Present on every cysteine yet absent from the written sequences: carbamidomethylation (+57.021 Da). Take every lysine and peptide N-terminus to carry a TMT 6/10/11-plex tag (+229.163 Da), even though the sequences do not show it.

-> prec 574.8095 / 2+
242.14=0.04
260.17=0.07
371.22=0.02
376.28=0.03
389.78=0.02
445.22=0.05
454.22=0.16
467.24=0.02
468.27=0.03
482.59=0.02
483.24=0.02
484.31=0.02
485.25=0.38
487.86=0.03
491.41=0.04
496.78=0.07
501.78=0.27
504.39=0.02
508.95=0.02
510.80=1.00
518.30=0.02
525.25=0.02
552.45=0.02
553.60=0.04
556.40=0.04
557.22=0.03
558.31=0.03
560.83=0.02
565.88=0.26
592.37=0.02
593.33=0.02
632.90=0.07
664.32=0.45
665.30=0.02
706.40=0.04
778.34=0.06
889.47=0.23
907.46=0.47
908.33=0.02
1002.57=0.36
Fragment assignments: 260.17 y2 +LQ, 485.25 y4 +PQ, 556.40 y5 +A, 593.33 b3 +TDF, 664.32 b4 +A, 889.47 b6 +PQ, 1002.57 b7 +L, 242.14 y2-H2O, 371.22 y3-NH3, 467.24 y4-H2O, 468.27 y4-NH3, 565.88 parent-H2O^2, 665.30 b4+i
Candidate: TDFAPQLQ
Probability: 98%
Runners-up: n/a
Molecular formula: C49[13C]4H82N11[15N]O16 | Theoretical neutral mass: 1147.6076 Da | Precursor error: -2.8 ppm | Share of listed intensity explained: 43% | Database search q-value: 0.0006 | Protein match: Biphenyl hydrolase like (Bphl, F7FBS0) | Taxon: Rattus norvegicus | Cleavage: one end was not made by the enzyme | Residues whose order the peaks leave open: T1-F3, P5-Q6

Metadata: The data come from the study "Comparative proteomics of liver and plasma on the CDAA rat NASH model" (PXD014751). The sample material stems from Rattus norvegicus. Sample conditions: strain: Han Wistar (RjHan:WI); time: 12 weeks on diet; diet: CDAA and CSAA animals mixed in one TMT plex. Peptides were produced with trypsin as the protease. The peptide ions were fragmented by CID; the mass spectrometer was Orbitrap Fusion Lumos. Low-resolution MS/MS; allow 0.5 m/z on fragment masses.